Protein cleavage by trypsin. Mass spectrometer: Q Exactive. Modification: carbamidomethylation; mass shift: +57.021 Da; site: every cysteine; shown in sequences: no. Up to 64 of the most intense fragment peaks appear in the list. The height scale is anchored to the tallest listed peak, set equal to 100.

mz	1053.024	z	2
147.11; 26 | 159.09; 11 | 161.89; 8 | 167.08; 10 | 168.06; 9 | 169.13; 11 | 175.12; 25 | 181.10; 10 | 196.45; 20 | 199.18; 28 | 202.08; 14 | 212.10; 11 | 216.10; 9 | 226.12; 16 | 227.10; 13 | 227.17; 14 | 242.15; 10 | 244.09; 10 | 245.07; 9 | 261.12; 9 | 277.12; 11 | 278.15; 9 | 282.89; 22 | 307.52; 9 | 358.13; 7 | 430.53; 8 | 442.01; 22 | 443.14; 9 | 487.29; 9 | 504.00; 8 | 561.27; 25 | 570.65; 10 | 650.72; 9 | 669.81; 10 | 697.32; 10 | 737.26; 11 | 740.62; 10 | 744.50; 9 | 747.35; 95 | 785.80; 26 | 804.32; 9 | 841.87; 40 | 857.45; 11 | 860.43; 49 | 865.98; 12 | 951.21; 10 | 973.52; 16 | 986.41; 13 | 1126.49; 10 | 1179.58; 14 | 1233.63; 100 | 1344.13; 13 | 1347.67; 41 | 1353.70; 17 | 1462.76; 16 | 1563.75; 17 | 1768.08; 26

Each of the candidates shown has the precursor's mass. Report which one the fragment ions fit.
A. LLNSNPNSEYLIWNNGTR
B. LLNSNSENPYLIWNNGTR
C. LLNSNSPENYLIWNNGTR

Choose B, LLNSNSENPYLIWNNGTR. Series b and y, matched ions: 7 for A, 9 for B and 7 for C.

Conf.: confident
Fragment annotation:
imm(W)	159.09
y1	175.12
a2	199.18
int NS	202.08
int NP	212.10
int EN-CO	216.10
b2	227.17
int EN	244.09
int PY	261.12
int PYLI	487.29
y5	561.27
y6	747.35
y7	860.43
y8	973.52
y10	1233.63
y11	1347.67
y13	1563.75